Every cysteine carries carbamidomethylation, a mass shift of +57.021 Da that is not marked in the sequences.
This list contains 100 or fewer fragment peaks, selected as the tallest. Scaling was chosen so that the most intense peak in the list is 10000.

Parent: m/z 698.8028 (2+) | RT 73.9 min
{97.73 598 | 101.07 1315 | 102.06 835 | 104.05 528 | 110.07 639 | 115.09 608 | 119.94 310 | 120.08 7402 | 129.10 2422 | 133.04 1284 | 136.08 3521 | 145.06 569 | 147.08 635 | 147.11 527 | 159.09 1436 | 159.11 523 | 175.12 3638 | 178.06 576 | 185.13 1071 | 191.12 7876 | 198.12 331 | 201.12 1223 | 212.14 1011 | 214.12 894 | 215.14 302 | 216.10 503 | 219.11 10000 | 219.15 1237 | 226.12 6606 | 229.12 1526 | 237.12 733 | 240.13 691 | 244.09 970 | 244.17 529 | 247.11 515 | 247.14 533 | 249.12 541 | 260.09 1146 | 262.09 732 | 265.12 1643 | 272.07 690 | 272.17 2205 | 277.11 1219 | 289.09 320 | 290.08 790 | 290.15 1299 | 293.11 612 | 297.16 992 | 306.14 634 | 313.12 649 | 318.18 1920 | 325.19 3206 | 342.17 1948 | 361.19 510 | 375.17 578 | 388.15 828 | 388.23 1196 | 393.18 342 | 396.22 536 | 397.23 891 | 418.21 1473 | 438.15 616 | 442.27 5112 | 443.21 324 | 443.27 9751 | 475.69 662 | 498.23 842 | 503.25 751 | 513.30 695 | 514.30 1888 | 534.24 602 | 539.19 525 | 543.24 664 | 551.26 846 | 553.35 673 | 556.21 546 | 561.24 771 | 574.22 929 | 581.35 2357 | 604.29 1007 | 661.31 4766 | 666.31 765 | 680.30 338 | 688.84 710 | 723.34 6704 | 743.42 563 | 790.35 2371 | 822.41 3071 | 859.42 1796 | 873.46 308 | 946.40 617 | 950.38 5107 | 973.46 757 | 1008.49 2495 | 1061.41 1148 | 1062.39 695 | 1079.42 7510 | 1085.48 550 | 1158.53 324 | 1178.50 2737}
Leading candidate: AFVECEGWQDR (99%)
Mods: only the fixed ones
Theoretical neutral mass: 1395.5877 Da
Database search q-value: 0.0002
Source protein: UPAR/Ly6 domain-containing protein (NEMVEDRAFT_v1g243126, A7S630)
Organism: Nematostella vectensis
Peak labels:
y1 175.12
y2 290.15
y3 418.21
y4 604.29
y5 661.31
y6 790.35
y7 950.38
y7++ 475.69
y8 1079.42
y9 1178.50
b2 219.11
b3 318.18
y8-H2O 1061.41
y8-NH3 1062.39
a2 191.12
imm(Q) 101.07
imm(E) 102.06
imm(F) 120.08
imm(C(cam)) 133.04
imm(W) 159.09

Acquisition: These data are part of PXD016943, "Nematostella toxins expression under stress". Sample origin: Nematostella vectensis. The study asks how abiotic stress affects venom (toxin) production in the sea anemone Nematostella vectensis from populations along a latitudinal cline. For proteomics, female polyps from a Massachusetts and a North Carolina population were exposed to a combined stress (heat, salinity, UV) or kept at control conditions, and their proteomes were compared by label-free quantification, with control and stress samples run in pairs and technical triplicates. Sample details: material: whole polyps (3 females pooled); strain: North Carolina population; treatment: control (20 °C, normal conditions). Proteolysis: trypsin. Fragmentation: HCD; instrument: Q Exactive.